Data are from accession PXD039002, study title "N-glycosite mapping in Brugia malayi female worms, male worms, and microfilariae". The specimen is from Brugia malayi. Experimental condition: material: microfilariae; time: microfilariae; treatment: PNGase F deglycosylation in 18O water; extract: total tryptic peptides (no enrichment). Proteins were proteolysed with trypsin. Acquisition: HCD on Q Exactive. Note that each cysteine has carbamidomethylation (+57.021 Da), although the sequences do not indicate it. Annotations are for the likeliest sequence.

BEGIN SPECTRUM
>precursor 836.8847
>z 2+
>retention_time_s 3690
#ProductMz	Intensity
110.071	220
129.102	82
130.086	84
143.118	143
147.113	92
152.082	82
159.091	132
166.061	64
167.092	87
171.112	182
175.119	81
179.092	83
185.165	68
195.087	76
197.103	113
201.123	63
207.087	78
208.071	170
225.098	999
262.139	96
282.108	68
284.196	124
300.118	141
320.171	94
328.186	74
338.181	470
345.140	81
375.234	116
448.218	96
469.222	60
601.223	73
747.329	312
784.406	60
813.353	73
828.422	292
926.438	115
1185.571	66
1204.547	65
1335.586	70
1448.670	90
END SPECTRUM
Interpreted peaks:
ion	m/z
b2	225.10
b3	338.18
y6	747.33
immonium H	110.07
internal-PSD	300.12
immonium W	159.09
b8	926.44
a2	197.10
y2	262.14
y3	448.22
b3-H2O	320.17
y1	147.11
y12	1448.67
y1-NH3	130.09
y1-H2O	129.10
internal-TQD	345.14
b2-H2O	207.09
b7	813.35
internal-PSDWD	601.22
y11	1335.59
internal-PSD-H2O	282.11
y10	1204.55
b4	469.22
Likeliest peptide: SHLMTQDIPSDWDK
Assignment confidence: secure
Modifications: none
Formula: C72H109N19O25S
Monoisotopic mass: 1671.7563 Da
Precursor error: -0.9 ppm
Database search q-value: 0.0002
Source protein: Protein disulfide-isomerase (pdi, A0A1S0S010)
Organism: Brugia malayi
Observed mass: 1671.755 Da
Order not fixed by the main ion series: S1-H2, T5-D7, P9-D11